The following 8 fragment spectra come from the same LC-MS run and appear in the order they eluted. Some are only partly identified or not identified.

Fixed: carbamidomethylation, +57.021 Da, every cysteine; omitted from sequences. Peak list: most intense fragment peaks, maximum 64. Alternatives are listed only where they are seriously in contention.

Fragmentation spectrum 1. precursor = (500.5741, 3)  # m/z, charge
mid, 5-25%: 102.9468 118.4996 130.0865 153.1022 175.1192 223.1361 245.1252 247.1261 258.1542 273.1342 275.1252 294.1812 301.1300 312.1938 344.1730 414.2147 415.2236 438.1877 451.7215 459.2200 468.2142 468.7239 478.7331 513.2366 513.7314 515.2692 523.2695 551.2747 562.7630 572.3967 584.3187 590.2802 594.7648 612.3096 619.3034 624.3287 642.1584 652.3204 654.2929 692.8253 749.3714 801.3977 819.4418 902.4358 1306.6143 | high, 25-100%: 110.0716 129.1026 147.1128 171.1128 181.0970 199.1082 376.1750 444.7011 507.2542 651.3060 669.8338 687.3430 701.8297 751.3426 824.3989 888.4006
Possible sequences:
1) PTLYHHPM(ox)SSASR	very high, 99%
Theoretical neutral mass: 1498.6987 Da
Share of listed intensity explained: 72%
Neutral mass: 1498.700 Da
Marked peaks:
* 110.0716 = immonium H
* 171.1128 = a2
* 175.1192 = y1
* 181.0970 = b2-H2O
* 199.1082 = b2
* 245.1252 = y2-NH3
* 273.1342 = internal YH-CO
* 275.1252 = internal HH
* 294.1812 = b3-H2O
* 301.1300 = internal YH
* 312.1938 = b3
* 344.1730 = y7-CH4SO(2+)
* 376.1750 = y7(2+)
* 414.2147 = internal LYH
* 438.1877 = internal YHH
* 444.7011 = y8(2+)
* 507.2542 = y5
* 513.2366 = y9(2+)
* 551.2747 = internal LYHH
* 562.7630 = y10-CH4SO(2+)
* 584.3187 = a5
* 594.7648 = y10(2+)
* 612.3096 = b5
* 651.3060 = y11(2+)
* 654.2929 = y6
* 669.8338 = y12-CH4SO(2+)
* 687.3430 = y7-CH4SO
* 692.8253 = y12-H2O(2+)
* 701.8297 = y12(2+)
* 749.3714 = b6
* 751.3426 = y7
* 824.3989 = y8-CH4SO
* 888.4006 = y8

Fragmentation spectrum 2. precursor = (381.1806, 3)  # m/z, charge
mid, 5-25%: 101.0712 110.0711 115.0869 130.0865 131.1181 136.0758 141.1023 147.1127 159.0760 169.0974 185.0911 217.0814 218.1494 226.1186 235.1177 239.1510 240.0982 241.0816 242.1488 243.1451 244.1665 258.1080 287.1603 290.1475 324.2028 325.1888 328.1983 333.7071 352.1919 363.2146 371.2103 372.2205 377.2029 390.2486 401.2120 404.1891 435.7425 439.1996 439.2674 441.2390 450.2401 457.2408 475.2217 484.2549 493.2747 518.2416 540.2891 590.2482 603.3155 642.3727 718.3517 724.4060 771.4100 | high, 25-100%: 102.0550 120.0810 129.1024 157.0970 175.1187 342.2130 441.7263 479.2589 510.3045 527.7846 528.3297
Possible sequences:
1) KM(ox)YLDANDR	high, 90%
Theoretical neutral mass: 1140.5234 Da
Share of listed intensity explained: 14%
Neutral mass: 1140.520 Da
Marked peaks:
* 136.0758 = immonium Y
* 175.1187 = y1
* 235.1177 = y6(3+)
* 290.1475 = y2
* 404.1891 = y3
* 439.1996 = b3
* 475.2217 = y4
* 590.2482 = y5
* 603.3155 = b5-CH4SO
Probable second peptide in the scan: NKVPALQENPQKR, 4+, precursor 381.22. Ions: b2 243.1451, b3 342.2130, b4 439.2674, b5 510.3045, y6 771.4100

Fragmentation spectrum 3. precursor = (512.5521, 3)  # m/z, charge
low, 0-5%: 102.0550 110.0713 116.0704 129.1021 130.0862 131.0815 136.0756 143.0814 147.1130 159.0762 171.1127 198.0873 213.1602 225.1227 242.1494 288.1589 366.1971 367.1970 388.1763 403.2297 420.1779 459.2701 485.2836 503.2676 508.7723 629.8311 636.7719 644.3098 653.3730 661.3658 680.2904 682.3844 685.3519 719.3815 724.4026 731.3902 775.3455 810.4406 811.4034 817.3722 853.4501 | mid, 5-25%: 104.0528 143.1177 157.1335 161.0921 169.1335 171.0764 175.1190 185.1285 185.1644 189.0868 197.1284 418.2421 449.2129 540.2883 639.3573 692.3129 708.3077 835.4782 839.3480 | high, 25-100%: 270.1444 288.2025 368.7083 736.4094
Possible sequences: not identified
Neutral mass: 1534.634 Da
Seems to contain ions of: STVPVHDIR, 2+, precursor 512.28. Ions: y1 175.1190, b2 189.0868, y2 288.2025, y3 403.2297, y4 540.2883, y5 639.3573, y6 736.4094, y7 835.4782

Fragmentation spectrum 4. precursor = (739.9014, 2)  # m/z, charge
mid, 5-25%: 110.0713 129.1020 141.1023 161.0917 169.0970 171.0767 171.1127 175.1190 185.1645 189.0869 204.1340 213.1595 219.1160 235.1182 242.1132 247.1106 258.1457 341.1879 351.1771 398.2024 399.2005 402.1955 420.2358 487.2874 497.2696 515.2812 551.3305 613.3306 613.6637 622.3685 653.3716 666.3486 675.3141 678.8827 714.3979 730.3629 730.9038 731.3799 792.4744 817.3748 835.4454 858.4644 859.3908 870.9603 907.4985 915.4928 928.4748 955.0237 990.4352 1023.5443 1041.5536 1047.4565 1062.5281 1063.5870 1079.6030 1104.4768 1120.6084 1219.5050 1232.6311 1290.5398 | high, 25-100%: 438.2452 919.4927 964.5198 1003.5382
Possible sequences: none found
Neutral mass: 1477.788 Da
Seems to contain ions of: TSADGGMETSYGFR, 2+, precursor 739.81. Ions: y1 175.1190, b2 189.0869, y7 859.3908, y8 990.4352, y9 1047.4565, y10 1104.4768, y11 1219.5050, y12 1290.5398

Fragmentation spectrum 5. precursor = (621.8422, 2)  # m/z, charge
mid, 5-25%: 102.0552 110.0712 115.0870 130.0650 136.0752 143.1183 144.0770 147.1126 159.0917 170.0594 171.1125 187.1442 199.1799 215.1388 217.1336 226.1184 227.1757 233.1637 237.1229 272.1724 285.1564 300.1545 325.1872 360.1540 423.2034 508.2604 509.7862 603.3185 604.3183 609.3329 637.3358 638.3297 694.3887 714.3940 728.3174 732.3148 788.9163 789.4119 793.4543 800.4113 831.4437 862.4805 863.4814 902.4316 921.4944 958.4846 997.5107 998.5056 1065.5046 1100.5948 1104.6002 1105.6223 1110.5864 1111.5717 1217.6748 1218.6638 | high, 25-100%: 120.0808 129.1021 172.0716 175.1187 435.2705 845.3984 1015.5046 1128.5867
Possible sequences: unidentified
Neutral mass: 1241.670 Da

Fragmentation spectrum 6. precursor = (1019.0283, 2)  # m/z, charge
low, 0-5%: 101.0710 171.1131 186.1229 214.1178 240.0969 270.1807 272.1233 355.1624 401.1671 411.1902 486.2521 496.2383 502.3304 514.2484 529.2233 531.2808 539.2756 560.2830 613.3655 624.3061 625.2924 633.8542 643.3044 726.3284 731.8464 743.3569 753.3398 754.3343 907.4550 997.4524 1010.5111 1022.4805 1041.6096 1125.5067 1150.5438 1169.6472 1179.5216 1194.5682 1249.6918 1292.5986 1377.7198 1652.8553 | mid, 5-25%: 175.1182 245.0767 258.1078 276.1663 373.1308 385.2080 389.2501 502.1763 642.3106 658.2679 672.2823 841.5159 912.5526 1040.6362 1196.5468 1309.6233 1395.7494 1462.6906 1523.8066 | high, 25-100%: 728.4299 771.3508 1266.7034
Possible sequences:
1) IGVDEQEPEQALPELITR	very high, 99%
Theoretical neutral mass: 2036.0426 Da
Share of listed intensity explained: 84%
Neutral mass: 2036.042 Da
Marked peaks:
* 101.0710 = immonium Q
* 171.1131 = b2
* 175.1182 = y1
* 240.0969 = internal EQ-H2O
* 245.0767 = internal DE
* 258.1078 = internal EQ
* 270.1807 = b3
* 272.1233 = internal GVD
* 276.1663 = y2
* 355.1624 = internal QEP
* 385.2080 = b4
* 389.2501 = y3
* 401.1671 = internal GVDE
* 486.2521 = a5
* 496.2383 = b5-H2O
* 502.1763 = internal DEQE
* 502.3304 = y4
* 514.2484 = b5
* 613.3655 = y5-H2O
* 624.3061 = b6-H2O
* 633.8542 = y11(2+)
* 642.3106 = b6
* 728.4299 = y6
* 743.3569 = a7
* 753.3398 = b7-H2O
* 754.3343 = b7-NH3
* 771.3508 = b7
* 841.5159 = y7
* 912.5526 = y8
* 997.4524 = b9
* 1010.5111 = p-NH3(2+)
* 1125.5067 = b10
* 1169.6472 = y10
* 1179.5216 = b11-NH3
* 1196.5468 = b11
* 1249.6918 = y11-NH3
* 1266.7034 = y11
* 1292.5986 = b12-NH3
* 1309.6233 = b12
* 1377.7198 = y12-H2O
* 1395.7494 = y12
* 1523.8066 = y13
* 1652.8553 = y14

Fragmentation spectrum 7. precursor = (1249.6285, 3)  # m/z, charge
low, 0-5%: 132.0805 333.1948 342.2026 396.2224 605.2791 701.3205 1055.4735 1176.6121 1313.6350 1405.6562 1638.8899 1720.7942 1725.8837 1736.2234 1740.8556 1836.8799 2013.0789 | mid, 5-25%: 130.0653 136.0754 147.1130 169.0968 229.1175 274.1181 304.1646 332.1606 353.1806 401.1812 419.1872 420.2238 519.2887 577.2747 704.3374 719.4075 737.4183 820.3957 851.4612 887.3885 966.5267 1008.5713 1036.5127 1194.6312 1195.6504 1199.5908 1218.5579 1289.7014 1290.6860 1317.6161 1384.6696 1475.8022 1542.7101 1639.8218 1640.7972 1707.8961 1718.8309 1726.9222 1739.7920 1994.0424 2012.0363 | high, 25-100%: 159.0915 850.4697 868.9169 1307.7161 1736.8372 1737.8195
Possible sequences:
1) EVIGPQILGTGELPAYSWVPPGTANYGEPAYVSWK	very high, 99%
Theoretical neutral mass: 3745.8668 Da
Share of listed intensity explained: 62%
Neutral mass: 3745.864 Da
Marked peaks:
* 136.0754 = immonium Y
* 147.1130 = y1
* 159.0915 = immonium W
* 169.0968 = internal PA
* 229.1175 = b2
* 274.1181 = internal SW
* 332.1606 = internal PAY
* 333.1948 = y2
* 342.2026 = b3
* 353.1806 = internal PPGT
* 396.2224 = internal IGPQ
* 420.2238 = y3
* 519.2887 = y4
* 704.3374 = internal PAYSWV
* 719.4075 = b7-H2O
* 737.4183 = b7
* 820.3957 = y15(2+)
* 868.9169 = y16(2+)
* 1008.5713 = b10
* 1036.5127 = y9
* 1176.6121 = b12-H2O
* 1194.6312 = b12
* 1199.5908 = y10
* 1289.7014 = b13-H2O
* 1290.6860 = b13-NH3
* 1307.7161 = b13
* 1313.6350 = y11
* 1384.6696 = y12
* 1475.8022 = b15
* 1542.7101 = y14
* 1638.8899 = b16
* 1707.8961 = b17-H2O
* 1718.8309 = y16-H2O
* 1725.8837 = b17
* 1736.8372 = y16
* 1994.0424 = b19-NH3

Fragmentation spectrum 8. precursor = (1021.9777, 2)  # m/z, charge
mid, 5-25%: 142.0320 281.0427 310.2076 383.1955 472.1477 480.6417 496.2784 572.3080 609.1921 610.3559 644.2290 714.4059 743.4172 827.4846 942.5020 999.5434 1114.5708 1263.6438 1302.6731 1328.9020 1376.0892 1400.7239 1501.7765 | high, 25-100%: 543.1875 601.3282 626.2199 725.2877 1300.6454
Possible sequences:
1) (pyro)-QDMNATVWDGDIIPLSER	very high, 99%
Theoretical neutral mass: 2041.9415 Da
Share of listed intensity explained: 72%
Neutral mass: 2041.941 Da
Marked peaks:
* 472.1477 = b4
* 543.1875 = b5
* 601.3282 = y5
* 626.2199 = b6-H2O
* 644.2290 = b6
* 714.4059 = y6
* 725.2877 = b7-H2O
* 827.4846 = y7
* 999.5434 = y9
* 1114.5708 = y10
* 1300.6454 = y11

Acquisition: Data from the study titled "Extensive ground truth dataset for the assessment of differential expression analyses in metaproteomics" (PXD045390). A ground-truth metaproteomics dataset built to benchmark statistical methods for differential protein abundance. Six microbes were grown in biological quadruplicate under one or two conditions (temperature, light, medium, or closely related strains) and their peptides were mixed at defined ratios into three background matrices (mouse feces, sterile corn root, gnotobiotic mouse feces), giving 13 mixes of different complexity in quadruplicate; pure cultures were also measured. The protease used was trypsin. Mass spectrometer Orbitrap Exploris 480, fragmentation HCD.